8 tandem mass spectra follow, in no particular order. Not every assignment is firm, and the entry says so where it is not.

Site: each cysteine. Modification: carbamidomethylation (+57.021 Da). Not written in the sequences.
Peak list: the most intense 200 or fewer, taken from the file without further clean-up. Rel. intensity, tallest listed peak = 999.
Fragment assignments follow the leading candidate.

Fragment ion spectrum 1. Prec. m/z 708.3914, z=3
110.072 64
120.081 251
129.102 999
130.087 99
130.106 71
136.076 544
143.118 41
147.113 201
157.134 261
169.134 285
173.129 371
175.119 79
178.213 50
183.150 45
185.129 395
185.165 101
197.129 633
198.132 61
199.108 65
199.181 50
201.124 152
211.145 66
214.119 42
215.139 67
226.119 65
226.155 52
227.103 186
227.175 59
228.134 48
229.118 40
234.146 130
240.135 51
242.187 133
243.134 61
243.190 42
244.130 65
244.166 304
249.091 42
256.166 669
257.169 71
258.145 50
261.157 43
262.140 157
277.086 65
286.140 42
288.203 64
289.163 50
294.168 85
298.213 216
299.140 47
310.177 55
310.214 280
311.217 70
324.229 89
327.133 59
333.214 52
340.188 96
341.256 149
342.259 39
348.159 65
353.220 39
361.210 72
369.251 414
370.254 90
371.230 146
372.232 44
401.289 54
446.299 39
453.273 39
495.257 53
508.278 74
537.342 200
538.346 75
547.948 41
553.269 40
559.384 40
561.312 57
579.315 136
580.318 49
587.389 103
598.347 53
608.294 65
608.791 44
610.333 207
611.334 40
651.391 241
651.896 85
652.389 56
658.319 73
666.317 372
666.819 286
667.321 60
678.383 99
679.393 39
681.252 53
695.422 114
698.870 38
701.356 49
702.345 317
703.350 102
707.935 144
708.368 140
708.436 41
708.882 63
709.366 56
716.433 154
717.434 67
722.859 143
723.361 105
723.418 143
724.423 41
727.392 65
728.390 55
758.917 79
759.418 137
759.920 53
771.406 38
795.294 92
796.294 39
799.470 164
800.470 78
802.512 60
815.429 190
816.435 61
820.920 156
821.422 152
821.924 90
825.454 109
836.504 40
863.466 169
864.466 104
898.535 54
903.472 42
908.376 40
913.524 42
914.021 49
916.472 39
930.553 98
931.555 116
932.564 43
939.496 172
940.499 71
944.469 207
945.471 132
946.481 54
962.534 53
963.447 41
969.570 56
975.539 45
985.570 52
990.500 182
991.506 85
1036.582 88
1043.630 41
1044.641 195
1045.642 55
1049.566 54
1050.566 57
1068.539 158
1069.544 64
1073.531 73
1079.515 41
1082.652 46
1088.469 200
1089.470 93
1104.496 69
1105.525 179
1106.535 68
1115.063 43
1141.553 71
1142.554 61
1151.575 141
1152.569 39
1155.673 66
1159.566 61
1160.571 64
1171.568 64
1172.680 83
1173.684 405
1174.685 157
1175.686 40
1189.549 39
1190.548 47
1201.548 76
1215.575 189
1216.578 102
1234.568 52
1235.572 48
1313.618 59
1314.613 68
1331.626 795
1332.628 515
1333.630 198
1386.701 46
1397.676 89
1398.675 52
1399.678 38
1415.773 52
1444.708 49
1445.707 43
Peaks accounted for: no ion series assigned
First choice: unassigned
Observed mass: 2122.152 Da

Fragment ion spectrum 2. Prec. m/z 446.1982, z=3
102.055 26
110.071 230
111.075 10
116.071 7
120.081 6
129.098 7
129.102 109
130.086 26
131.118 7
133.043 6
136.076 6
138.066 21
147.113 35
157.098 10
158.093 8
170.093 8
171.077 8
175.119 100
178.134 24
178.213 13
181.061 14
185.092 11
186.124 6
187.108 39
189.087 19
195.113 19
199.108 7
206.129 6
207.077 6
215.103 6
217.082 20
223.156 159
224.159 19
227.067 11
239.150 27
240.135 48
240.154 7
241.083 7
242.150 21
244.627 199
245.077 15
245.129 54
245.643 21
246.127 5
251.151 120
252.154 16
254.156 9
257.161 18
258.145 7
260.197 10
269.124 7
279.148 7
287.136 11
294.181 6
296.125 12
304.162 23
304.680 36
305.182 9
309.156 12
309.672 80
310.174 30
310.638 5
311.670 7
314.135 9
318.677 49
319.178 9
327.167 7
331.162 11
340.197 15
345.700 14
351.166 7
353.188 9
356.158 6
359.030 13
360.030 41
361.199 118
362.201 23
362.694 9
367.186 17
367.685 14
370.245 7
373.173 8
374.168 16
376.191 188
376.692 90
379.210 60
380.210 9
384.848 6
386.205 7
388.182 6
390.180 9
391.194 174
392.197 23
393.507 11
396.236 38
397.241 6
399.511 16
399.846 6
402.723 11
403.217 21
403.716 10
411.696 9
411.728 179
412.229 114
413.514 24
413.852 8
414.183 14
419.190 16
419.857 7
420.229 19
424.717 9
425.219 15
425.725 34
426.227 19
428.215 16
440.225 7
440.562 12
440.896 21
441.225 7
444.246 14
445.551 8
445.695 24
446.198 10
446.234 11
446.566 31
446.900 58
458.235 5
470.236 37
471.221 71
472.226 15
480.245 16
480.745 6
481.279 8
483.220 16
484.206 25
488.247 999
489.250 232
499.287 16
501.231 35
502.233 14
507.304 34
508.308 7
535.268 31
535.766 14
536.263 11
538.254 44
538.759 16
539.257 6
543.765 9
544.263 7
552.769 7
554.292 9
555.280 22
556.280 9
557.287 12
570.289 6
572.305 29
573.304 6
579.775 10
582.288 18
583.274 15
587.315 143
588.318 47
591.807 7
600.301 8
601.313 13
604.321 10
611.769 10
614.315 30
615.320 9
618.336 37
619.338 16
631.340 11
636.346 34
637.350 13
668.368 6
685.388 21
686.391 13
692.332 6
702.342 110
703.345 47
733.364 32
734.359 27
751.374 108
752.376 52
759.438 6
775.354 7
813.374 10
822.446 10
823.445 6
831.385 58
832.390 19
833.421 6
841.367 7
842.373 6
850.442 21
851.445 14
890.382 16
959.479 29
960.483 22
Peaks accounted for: no ion series assigned
First choice: unassigned
Observed mass: 1335.573 Da

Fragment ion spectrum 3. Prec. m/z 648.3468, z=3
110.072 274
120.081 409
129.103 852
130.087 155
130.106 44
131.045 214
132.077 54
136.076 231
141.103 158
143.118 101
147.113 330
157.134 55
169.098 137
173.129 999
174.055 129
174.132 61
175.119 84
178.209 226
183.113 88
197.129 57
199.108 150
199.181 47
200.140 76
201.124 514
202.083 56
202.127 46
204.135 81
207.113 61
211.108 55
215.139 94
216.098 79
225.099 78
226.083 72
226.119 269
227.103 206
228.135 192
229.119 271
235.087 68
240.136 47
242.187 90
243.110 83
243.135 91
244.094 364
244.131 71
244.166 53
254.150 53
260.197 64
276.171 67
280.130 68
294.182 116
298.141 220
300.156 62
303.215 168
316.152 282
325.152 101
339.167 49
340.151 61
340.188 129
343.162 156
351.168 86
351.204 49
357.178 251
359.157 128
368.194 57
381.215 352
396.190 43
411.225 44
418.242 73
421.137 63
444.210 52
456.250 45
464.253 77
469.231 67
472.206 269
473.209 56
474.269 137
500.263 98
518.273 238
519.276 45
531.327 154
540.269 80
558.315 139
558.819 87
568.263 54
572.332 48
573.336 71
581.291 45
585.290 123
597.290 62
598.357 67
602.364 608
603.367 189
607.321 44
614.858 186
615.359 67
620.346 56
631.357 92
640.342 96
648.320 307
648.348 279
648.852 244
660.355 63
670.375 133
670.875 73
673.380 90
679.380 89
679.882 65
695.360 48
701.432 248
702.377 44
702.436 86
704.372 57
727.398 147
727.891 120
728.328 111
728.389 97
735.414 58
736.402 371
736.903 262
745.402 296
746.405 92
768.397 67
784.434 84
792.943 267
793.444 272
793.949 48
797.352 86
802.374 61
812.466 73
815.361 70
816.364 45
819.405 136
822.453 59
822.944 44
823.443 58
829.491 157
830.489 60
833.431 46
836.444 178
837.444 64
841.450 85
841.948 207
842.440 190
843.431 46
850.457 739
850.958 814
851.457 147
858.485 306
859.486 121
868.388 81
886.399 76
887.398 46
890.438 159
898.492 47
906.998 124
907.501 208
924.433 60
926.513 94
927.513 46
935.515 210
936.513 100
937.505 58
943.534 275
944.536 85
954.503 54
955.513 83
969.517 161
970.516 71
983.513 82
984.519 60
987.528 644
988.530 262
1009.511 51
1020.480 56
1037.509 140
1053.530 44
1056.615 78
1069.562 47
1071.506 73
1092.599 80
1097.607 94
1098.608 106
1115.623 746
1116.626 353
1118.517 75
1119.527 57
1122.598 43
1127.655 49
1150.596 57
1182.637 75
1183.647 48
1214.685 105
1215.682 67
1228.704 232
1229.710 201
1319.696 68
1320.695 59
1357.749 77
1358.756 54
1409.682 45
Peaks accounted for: 147.11 y1 +K; 294.18 y2 +F; 381.22 y3 +S; 518.27 y4 +H; 631.36 y5 +L; 745.40 y6 +N; 858.49 y7 +L; 987.53 y8 +E; 1115.62 y9 +K; 558.32 y9++; 1228.70 y10 +I; 614.86 y10++; 1357.75 y11 +E; 679.38 y11++; 736.40 y12++ +N; 792.94 y13++ +L; 850.46 y14++ +D; 907.00 y15++ +L; 243.14 b2 +(ac)-SL; 585.29 b5 +DLN; 955.51 b8 +EIK; 129.10 y1-H2O; 130.09 y1-NH3; 276.17 y2-H2O; 500.26 y4-H2O; 969.52 y8-H2O; 1097.61 y9-H2O; 670.38 y11-H2O++; 784.43 y13-NH3++; 841.95 y14-NH3++; 340.15 b3-H2O; 568.26 b5-NH3; 704.37 b12-NH3++; 215.14 a2; 927.51 a8; 339.17 int. LNE-H2O; 343.16 int. DLN; 357.18 int. LNE; 456.25 int. LDLN; 472.21 int. DLNE; 110.07 Imm-H; 120.08 Imm-F; 130.11 y1-H2O isotope; 473.21 int. DLNE isotope; 519.28 y4 isotope; 558.82 y9++ isotope; 615.36 y10++ isotope; 670.88 y11-H2O++ isotope; 679.88 y11++ isotope; 736.90 y12++ isotope; 746.41 y6 isotope; 793.44 y13++ isotope; 793.95 y13++ 2nd isotope; 842.44 y14-NH3++ isotope; 850.96 y14++ isotope; 851.46 y14++ 2nd isotope; 859.49 y7 isotope; 907.50 y15++ isotope; 970.52 y8-H2O isotope; 988.53 y8 isotope; 1098.61 y9-H2O isotope; 1116.63 y9 isotope; 1229.71 y10 isotope; 1358.76 y11 isotope
First choice: (ac)-SLDLNEIKELNLHSFK via the M+1 peak - 99%
Modified residues: acetylation on the N-terminus | Chemical formula: C87H140N22O28 | Observed mass: 1942.019 Da (M+1 peak)

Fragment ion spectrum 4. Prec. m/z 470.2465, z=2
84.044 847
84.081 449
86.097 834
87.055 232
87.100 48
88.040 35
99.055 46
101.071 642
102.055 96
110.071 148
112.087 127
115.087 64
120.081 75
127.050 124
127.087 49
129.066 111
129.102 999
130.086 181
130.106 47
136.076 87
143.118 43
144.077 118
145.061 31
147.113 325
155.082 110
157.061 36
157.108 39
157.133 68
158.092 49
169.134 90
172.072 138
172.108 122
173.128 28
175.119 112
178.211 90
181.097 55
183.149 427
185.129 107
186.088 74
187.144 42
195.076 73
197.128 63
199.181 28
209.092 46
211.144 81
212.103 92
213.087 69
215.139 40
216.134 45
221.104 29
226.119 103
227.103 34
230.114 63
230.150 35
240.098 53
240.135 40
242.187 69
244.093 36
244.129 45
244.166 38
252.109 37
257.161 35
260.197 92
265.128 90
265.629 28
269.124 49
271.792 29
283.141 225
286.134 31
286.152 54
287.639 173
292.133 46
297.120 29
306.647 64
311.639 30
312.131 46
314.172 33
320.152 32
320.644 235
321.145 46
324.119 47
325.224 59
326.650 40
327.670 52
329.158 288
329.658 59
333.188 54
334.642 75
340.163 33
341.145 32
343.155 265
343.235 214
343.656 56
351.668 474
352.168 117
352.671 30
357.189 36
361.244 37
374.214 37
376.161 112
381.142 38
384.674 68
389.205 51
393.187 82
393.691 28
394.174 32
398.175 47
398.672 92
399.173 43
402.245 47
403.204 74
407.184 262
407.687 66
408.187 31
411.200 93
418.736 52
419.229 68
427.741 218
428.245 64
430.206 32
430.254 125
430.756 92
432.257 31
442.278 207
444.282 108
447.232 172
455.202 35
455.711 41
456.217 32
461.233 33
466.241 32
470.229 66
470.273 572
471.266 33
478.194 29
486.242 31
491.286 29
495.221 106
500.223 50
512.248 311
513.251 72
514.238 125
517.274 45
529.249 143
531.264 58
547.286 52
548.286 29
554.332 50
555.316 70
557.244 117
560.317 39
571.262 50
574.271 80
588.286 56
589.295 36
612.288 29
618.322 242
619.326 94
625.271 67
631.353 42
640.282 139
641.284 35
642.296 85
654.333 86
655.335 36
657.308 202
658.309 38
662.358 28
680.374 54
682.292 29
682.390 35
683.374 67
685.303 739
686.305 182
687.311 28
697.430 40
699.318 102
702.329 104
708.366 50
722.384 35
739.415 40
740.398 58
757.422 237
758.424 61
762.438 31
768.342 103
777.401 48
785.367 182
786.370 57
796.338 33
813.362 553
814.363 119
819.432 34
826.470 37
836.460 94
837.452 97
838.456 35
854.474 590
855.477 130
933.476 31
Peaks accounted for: no ion series assigned
First choice: none found
Observed mass: 938.478 Da

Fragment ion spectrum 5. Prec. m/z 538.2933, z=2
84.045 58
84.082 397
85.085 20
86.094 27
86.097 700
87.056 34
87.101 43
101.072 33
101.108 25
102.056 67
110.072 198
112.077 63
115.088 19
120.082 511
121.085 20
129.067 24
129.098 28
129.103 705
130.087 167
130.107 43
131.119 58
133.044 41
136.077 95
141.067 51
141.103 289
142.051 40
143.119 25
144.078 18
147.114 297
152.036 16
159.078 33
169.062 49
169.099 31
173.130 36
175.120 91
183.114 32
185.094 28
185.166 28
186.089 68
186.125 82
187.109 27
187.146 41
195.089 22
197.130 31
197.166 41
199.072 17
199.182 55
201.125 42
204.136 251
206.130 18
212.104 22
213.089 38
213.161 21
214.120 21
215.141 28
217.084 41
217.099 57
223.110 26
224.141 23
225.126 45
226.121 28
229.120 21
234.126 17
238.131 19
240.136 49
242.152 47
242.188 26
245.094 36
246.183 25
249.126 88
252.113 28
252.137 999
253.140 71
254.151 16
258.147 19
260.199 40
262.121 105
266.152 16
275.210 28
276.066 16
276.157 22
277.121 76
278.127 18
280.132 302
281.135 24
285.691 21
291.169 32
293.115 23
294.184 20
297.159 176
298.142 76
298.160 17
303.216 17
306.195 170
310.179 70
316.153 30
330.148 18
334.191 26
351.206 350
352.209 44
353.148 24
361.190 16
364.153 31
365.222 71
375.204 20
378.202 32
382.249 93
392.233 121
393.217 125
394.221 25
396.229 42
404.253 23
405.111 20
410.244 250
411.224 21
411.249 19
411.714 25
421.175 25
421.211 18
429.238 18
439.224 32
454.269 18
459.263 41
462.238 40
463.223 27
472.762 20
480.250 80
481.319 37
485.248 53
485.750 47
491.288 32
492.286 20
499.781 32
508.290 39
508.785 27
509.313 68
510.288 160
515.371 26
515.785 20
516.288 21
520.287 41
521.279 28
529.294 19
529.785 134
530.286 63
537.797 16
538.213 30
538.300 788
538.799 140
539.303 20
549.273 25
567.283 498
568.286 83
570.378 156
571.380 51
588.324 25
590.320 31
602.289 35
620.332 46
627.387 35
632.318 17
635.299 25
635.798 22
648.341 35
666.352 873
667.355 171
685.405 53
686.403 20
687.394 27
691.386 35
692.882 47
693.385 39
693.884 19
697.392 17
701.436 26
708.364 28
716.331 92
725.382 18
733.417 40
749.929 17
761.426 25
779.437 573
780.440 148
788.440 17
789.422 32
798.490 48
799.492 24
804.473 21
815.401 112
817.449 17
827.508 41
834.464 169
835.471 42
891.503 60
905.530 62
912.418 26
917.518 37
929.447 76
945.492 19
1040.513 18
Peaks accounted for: 147.11 y1 +K; 204.14 y2 +G; 666.35 y6; 779.44 y7 +L; 240.14 b2 +(pyro)-EK; 297.16 b3 +G; 410.24 b4 +L; 129.10 y1-H2O; 130.09 y1-NH3; 186.13 y2-H2O; 187.11 y2-NH3; 648.34 y6-H2O; 761.43 y7-H2O; 223.11 b2-NH3; 280.13 b3-NH3; 392.23 b4-H2O; 393.22 b4-NH3; 84.05 a1; 382.25 a4; 529.29 parent-H2O++; 529.79 parent-NH3++; 538.30 parent++; 298.14 int. VN(deam)T-H2O; 316.15 int. VN(deam)T; 463.22 int. FVN(deam)T; 84.08 Imm-K-NH3; 86.10 Imm-L/I; 101.11 Imm-K; 102.06 Imm-E; 120.08 Imm-F; 85.09 Imm-K-NH3 isotope; 87.10 Imm-L/I isotope; 121.09 Imm-F isotope; 130.11 y1-H2O isotope; 281.14 b3-NH3 isotope; 298.16 b3 isotope; 394.22 b4-NH3 isotope; 411.25 b4 isotope; 530.29 parent-NH3++ isotope; 538.80 parent++ isotope; 539.30 parent++ 2nd isotope; 667.36 y6 isotope; 780.44 y7 isotope
First choice: (pyro)-EKGLFVN(deam)TGK - 85%; (pyro)-EKGLVFN(deam)TGK - 15%
Modified residues: cyclisation to pyroglutamate on the N-terminus and deamidation on N7 | Chemical formula: C49H78N12O15 | Observed mass: 1074.572 Da

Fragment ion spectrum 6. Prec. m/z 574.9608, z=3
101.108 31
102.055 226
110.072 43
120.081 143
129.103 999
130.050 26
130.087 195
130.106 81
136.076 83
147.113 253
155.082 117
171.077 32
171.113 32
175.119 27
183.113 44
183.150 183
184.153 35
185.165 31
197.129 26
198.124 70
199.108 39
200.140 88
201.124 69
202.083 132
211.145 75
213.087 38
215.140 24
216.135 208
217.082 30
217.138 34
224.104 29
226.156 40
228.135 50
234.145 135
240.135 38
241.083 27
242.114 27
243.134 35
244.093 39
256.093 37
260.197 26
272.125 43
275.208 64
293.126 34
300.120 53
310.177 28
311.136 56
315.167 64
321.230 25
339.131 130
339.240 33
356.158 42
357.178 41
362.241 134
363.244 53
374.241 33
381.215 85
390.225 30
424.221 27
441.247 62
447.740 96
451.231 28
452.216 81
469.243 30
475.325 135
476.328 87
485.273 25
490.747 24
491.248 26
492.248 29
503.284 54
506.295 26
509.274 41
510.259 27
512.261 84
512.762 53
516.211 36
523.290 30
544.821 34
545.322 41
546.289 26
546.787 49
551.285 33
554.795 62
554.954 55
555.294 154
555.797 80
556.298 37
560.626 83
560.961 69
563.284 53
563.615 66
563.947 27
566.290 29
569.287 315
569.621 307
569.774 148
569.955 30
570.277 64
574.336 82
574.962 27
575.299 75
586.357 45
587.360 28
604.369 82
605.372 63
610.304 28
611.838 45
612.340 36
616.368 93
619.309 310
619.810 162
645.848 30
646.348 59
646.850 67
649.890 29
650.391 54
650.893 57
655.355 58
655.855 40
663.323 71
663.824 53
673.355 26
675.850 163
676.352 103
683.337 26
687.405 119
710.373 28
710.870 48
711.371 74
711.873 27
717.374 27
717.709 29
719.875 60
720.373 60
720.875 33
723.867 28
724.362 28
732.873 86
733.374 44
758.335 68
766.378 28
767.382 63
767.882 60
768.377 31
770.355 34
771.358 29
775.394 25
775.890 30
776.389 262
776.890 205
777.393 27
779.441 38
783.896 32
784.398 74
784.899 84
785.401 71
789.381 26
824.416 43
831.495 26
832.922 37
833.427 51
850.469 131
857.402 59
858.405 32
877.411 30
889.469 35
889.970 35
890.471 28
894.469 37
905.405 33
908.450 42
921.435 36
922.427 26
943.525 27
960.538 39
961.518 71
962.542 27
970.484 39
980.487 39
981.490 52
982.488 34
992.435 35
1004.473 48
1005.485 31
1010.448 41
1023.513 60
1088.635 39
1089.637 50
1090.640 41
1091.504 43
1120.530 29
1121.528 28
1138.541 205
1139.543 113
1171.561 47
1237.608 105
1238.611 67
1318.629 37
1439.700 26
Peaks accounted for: no ion series assigned
First choice: unidentified
Observed mass: 1721.861 Da

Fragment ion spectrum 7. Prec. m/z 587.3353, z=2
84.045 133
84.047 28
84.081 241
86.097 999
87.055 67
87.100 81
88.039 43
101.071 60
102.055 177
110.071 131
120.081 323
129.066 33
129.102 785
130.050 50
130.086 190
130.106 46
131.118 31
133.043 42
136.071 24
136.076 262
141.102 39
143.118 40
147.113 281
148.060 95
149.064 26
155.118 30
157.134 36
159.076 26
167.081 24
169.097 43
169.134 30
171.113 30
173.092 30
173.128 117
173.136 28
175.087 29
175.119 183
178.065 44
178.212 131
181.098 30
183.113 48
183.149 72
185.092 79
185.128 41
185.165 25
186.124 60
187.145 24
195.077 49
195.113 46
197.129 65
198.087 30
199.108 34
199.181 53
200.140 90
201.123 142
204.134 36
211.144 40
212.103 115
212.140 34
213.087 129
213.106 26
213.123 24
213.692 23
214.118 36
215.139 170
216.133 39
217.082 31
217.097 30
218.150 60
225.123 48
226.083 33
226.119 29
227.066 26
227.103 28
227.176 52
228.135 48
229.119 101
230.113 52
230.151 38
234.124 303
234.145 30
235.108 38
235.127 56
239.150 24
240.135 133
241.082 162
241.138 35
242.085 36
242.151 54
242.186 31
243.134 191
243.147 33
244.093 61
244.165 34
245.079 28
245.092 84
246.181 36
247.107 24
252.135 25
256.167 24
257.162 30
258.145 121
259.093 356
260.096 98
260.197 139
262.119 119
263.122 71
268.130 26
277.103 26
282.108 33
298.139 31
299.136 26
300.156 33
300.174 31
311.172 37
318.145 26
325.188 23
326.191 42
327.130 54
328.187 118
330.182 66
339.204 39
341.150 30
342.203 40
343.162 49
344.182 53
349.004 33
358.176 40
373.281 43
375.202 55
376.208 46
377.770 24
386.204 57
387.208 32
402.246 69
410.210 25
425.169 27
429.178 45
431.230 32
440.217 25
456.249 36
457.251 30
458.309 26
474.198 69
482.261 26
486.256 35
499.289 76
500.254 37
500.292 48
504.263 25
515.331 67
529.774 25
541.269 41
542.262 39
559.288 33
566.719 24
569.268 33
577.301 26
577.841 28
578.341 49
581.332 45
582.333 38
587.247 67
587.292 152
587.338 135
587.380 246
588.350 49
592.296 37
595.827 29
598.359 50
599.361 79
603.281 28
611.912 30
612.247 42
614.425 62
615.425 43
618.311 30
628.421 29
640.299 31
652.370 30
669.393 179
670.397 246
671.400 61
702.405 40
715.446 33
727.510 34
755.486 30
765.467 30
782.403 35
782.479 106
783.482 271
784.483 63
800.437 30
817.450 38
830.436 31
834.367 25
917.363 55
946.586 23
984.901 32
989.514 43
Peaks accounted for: no ion series assigned
First choice: unidentified
Observed mass: 1172.656 Da

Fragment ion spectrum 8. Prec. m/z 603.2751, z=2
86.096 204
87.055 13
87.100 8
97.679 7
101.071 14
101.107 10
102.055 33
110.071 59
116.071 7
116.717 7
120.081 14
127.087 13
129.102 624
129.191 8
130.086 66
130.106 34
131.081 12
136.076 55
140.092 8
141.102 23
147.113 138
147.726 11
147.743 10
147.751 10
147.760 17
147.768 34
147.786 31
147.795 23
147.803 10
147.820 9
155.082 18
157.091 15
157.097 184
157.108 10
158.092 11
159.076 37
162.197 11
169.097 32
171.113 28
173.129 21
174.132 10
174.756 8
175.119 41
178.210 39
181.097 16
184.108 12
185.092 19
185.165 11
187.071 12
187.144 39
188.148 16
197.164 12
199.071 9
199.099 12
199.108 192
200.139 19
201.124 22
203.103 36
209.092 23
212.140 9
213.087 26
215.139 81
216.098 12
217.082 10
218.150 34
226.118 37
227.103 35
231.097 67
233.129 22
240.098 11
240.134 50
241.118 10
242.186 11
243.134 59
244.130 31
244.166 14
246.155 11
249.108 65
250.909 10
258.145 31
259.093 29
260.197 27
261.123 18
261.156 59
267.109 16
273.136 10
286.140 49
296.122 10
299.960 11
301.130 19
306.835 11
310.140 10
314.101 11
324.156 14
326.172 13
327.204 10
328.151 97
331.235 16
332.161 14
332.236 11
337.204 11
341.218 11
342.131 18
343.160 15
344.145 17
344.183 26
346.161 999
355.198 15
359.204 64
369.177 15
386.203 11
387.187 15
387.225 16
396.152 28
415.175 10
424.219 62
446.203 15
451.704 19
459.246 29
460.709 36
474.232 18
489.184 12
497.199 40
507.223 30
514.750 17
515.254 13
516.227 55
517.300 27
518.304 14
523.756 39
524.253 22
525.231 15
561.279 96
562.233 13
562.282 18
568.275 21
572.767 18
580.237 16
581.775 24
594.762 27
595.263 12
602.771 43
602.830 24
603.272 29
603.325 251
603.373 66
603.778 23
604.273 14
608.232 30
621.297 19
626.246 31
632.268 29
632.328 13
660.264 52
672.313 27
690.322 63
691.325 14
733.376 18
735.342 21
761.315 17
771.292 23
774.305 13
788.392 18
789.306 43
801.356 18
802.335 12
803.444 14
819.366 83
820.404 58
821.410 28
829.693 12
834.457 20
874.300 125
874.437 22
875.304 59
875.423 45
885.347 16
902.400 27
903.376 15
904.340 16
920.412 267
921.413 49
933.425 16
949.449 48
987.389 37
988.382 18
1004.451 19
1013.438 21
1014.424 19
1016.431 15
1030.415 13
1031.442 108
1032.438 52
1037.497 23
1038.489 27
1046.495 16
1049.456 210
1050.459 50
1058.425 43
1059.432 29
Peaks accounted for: 147.11 y1 +K; 261.16 y2 +N; 424.22 y3 +Y; 561.28 y4 +H; 690.32 y5 +E; 819.37 y6 +E; 920.41 y7 +T; 460.71 y7++; 1049.46 y8 +E; 525.23 y8++; 129.10 y1-H2O; 130.09 y1-NH3; 244.13 y2-NH3; 672.31 y5-H2O; 801.36 y6-H2O; 802.34 y6-NH3; 902.40 y7-H2O; 451.70 y7-H2O++; 1031.44 y8-H2O; 516.23 y8-H2O++; 602.77 parent++; 396.15 int. EEH; 415.18 int. HYN; 489.18 int. ETEE; 497.20 int. TEEH; 86.10 Imm-L/I; 87.06 Imm-N; 101.11 Imm-K; 102.06 Imm-E; 110.07 Imm-H; 136.08 Imm-Y; 87.10 Imm-L/I isotope; 130.11 y1-H2O isotope; 562.28 y4 isotope; 603.27 parent++ isotope; 603.78 parent++ 2nd isotope; 604.27 parent++ 3rd isotope; 691.33 y5 isotope; 921.41 y7 isotope; 1032.44 y8-H2O isotope; 1050.46 y8 isotope
First choice: (ac)-IETEEHYNK via the M+1 peak - 90%
Modified residues: acetylation on the N-terminus | Chemical formula: C52H77N13O20 | Observed mass: 1204.536 Da (M+1 peak)

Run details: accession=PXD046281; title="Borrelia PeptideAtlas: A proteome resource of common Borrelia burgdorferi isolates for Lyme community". This one is from Borreliella burgdorferi. Cultured spirochetes; membrane proteins enriched by surface biotinylation, total proteome fractionated by high pH reversed-phase chromatography; tryptic digests analysed by LC-MS/MS (Q Exactive and other instruments).